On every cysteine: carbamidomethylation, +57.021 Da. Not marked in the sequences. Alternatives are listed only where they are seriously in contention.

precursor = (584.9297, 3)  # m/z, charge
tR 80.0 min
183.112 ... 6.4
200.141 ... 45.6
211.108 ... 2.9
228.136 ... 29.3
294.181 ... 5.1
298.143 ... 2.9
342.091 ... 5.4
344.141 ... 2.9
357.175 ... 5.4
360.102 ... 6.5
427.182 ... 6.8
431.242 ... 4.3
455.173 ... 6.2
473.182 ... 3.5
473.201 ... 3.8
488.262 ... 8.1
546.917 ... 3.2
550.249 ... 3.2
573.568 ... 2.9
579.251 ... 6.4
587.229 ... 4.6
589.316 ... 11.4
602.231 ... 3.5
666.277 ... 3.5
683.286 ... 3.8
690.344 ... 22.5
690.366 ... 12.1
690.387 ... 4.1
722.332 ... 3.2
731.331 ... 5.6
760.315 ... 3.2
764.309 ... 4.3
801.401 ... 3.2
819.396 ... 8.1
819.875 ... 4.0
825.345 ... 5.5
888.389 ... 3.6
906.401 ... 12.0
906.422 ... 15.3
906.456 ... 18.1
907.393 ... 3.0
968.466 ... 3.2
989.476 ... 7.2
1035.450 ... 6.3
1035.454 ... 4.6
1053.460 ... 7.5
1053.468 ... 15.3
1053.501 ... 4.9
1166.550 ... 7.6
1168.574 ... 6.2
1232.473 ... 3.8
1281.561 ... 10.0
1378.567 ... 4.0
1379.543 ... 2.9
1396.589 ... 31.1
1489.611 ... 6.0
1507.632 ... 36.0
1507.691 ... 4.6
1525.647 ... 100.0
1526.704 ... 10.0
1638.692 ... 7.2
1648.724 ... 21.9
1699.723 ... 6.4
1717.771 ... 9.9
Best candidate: NLEDDIM(ox)SETTGHFK - very high
PTMs: oxidation on M7 | Calculated mass: 1751.7672 Da | Source protein: Annexin (D915_003086, A0A4E0S0Z4) | Species: Fasciola hepatica | Neutral mass: 1751.767 Da
Assigned peaks: 294.181 y2; 431.242 y3; 488.262 y4; 589.316 y5; 690.366 y6; 819.396 y7; 906.422 y8; 1053.468 y9; 1166.550 y10; 1281.561 y11; 1396.589 y12; 1525.647 y13; 819.875 y14++; 546.917 y14+++; 228.136 b2; 357.175 b3; 587.229 b5; 801.401 y7-H2O; 1035.454 y9-H2O; 1378.567 y12-H2O; 1507.632 y13-H2O; 211.108 b2-NH3; 455.173 b4-NH3; 683.286 b6-NH3; 200.141 a2; 579.251 precursor-NH3+++; 342.091 EDD-H2O internal; 360.102 EDD internal

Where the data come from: This one is from Fasciola hepatica. Recorded for this sample: material: extracellular vesicles from excretory-secretory products; time: adult stage, 5 h culture; extract: gravity flow dialysis isolation. The protease used was trypsin.